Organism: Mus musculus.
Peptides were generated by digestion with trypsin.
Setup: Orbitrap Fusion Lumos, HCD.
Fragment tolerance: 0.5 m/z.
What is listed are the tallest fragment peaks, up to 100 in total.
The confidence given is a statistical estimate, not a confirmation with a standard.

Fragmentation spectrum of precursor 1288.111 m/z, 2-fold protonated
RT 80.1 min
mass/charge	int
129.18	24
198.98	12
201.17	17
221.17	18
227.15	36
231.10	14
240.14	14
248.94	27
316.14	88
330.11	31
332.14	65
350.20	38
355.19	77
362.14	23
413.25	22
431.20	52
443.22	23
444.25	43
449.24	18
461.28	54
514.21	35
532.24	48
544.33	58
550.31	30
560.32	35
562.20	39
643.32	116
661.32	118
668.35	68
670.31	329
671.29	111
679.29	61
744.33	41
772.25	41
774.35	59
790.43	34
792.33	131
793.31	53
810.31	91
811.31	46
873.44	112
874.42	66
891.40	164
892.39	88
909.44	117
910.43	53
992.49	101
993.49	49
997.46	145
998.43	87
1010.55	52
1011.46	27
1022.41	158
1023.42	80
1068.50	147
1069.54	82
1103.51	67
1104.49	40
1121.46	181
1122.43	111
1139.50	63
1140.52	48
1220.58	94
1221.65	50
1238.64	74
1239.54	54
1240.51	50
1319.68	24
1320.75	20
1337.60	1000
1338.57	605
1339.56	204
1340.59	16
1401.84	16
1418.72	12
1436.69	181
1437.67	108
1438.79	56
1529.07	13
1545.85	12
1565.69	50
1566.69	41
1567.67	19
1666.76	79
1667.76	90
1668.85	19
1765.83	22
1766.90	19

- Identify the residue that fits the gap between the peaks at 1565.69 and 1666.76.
  They sit 101.07 apart, and that matches threonine (T) (residue mass 101.05).

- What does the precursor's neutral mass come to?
  By the relation M = (m/z − 1.00728) × 2, M is 2574.207 Da.

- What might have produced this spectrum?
  TFTVTEMVTEVPGDAPTEPEKPEA [99%]

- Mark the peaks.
  221.17	a2
231.10	b2-H2O
316.14	y3
332.14	b3-H2O
350.20	b3
431.20	b4-H2O
444.25	y4
449.24	b4
532.24	b5-H2O
550.31	b5
661.32	b6-H2O
670.31	y6
671.29	y6 M+1
679.29	b6
774.35	y15-H2O^2
792.33	b7-H2O
810.31	b7
811.31	b7 M+1
891.40	b8-H2O
892.39	b8-H2O M+1
909.44	b8
910.43	b8 M+1
992.49	b9-H2O
997.46	y9
998.43	y9 M+1
1010.55	b9
1011.46	b9 M+1
1068.50	y10
1069.54	y10 M+1
1121.46	b10-H2O
1122.43	b10-H2O M+1
1139.50	b10
1140.52	b10 M+1
1220.58	b11-H2O
1221.65	b11-H2O M+1
1238.64	b11
1239.54	b11 M+1
1319.68	y13-H2O
1320.75	y13-H2O M+1
1337.60	y13
1338.57	y13 M+1
1418.72	y14-H2O
1436.69	y14
1437.67	y14 M+1
1565.69	y15
1566.69	y15 M+1
1666.76	y16
1667.76	y16 M+1
1765.83	y17
1766.90	y17 M+1

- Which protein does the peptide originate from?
  Immunoglobulin G-binding protein G (spg, P06654, Streptococcus sp.), residues 347 to 370.

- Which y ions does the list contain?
  y3, y4, y6, y9, y10, y13, y14, y15, y16 and y17.

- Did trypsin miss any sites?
  Zero.